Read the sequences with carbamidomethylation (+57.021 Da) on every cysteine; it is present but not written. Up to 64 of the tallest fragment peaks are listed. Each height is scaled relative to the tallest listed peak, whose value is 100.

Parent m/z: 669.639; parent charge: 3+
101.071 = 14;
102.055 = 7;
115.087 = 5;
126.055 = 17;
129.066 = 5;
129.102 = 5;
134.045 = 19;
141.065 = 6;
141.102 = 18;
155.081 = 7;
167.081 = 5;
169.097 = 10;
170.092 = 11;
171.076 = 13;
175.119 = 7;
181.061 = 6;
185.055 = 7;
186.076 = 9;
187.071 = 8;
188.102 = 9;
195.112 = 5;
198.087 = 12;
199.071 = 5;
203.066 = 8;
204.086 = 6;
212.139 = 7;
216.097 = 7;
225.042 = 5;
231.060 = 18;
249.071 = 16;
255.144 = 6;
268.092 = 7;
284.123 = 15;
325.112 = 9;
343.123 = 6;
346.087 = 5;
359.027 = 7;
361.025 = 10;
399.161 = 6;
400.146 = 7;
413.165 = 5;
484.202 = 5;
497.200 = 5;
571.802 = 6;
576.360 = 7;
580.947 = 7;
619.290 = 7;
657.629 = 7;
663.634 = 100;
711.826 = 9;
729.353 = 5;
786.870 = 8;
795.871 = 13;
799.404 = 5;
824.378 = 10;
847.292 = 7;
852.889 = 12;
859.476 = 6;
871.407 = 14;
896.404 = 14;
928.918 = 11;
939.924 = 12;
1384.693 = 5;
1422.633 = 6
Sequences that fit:
#1 QSSGGPAPRPPKPADEADDD - 0.90
Theoretical neutral mass: 2005.8977 Da; Bond coverage: 9 of 19; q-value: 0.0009; Source protein: T-complex protein 1 subunit theta (bma-cct-8, A0A0J9Y538); Observed mass: 2005.895 Da; Order not fixed by the main ion series: P6-A7, P8-K12, P13-D18
Assigned peaks: 134.045 y(1) +D, 249.071 y(2) +D, 847.292 y(8), 1422.633 y(13), 711.826 y(13)++, 795.871 y(15)++ +PA, 824.378 y(16)++ +G, 852.889 y(17)++ +G, 896.404 y(18)++ +S, 939.924 y(19)++ +S, 216.097 b(2) +QS, 231.060 y(2)-H2O, 346.087 y(3)-H2O, 786.870 y(15)-H2O++, 198.087 b(2)-H2O, 199.071 b(2)-NH3, 343.123 b(4)-NH3, 399.161 b(5)-H2O, 400.146 b(5)-NH3, 497.200 b(6)-NH3, 571.802 b(12)-H2O++, 871.407 b(18)-NH3++, 928.918 b(19)-NH3++, 101.071 a(1), 188.102 a(2), 663.634 parent-H2O+++, 141.102 int(PA-CO), 155.081 int(GP), 169.097 int(PA), 187.071 int(AD), 195.112 int(PP), 284.123 int(PAD), 413.165 int(PADE), 484.202 int(PADEA), 576.360 int(PRPPK), 102.055 Imm-E

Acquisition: Organism of origin: Brugia malayi. Conditions of this sample: material: whole worms; time: adult male; treatment: PNGase F deglycosylation in 18O water; extract: total tryptic peptides (no enrichment). The enzyme used for digestion was trypsin. Mass spectrometer: Q Exactive.